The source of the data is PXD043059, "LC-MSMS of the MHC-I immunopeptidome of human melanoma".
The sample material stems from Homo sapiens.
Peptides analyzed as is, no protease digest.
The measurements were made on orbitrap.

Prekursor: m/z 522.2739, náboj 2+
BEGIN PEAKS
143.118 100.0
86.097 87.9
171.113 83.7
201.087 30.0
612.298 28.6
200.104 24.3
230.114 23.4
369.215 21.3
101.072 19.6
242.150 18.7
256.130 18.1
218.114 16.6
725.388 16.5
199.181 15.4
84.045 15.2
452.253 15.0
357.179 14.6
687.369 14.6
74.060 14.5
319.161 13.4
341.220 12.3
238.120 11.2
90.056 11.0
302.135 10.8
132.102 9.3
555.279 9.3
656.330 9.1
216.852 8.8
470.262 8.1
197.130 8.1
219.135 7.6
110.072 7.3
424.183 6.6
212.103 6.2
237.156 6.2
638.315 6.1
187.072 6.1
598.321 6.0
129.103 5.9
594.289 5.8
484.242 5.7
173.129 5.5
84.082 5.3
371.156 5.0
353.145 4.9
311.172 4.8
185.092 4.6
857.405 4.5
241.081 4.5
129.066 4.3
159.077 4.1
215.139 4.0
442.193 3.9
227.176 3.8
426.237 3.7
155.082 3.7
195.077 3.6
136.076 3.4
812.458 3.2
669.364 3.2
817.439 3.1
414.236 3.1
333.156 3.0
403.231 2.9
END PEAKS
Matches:
1) GLADPSALTQA, 0.99
Mods: none
Chemical formula: C44H74N12O17
Backbone bonds with an ion: 7 of 10
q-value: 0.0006
Stretches of unproven order: G1-L2, P5-A7
Ions assigned:
74.06 imm(T)
84.05 imm(Q-17)
86.10 imm(L/I)
90.06 y1
101.07 imm(Q)
143.12 a2
159.08 internal SA
171.11 b2
185.09 internal PS
187.07 internal AD
197.13 internal LT-18
200.10 y2-18
201.09 y2-17
212.10 internal TQ-18
215.14 internal LT
218.11 y2
230.11 internal TQ
238.12 internal PSA-18
242.15 b3
256.13 internal PSA
302.14 y3-17
319.16 y3
357.18 b4
369.22 internal PSAL
371.16 internal ADPS
414.24 y4-18
470.26 internal PSALT
594.29 b7-18
598.32 internal PSALTQ
612.30 b7
669.36 y7-18
687.37 y7
725.39 b8